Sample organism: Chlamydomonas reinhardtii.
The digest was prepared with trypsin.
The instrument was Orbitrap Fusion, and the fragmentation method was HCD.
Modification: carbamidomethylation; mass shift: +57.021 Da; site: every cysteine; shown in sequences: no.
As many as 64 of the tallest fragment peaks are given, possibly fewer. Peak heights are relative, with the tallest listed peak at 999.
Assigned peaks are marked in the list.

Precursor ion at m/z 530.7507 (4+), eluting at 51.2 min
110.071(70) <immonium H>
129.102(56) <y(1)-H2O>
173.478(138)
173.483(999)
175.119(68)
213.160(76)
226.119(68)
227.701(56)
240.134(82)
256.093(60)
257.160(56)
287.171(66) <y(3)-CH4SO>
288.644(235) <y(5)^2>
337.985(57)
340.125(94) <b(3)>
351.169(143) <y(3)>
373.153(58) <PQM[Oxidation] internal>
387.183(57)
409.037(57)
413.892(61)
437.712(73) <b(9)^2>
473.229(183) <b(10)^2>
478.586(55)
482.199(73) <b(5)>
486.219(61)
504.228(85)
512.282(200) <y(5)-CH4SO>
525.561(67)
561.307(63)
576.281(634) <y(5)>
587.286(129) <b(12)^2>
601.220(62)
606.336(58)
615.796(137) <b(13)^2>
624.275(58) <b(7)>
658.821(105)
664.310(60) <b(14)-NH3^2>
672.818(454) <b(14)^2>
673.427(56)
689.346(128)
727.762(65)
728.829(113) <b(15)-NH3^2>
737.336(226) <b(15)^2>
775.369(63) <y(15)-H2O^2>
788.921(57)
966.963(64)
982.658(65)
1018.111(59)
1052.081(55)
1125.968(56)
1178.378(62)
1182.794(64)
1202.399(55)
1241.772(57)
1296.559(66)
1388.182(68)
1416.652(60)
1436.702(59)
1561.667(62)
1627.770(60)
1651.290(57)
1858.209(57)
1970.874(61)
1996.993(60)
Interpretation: SDHAAAALHALDGNEAPQM[Oxidation]GK [confident]
Modified residues: oxidation on M19 | Elemental formula: C87H138N28O32S | Calculated mass: 2118.9753 Da | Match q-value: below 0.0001 | Protein match: Uncharacterized protein (CHLRE_01g038850v5, A0A2K3E781) | Precursor neutral mass: 2118.974 Da | Residues whose order the peaks leave open: S1-H3, L8-H9, L11-D12, P17-Q18, M19-K21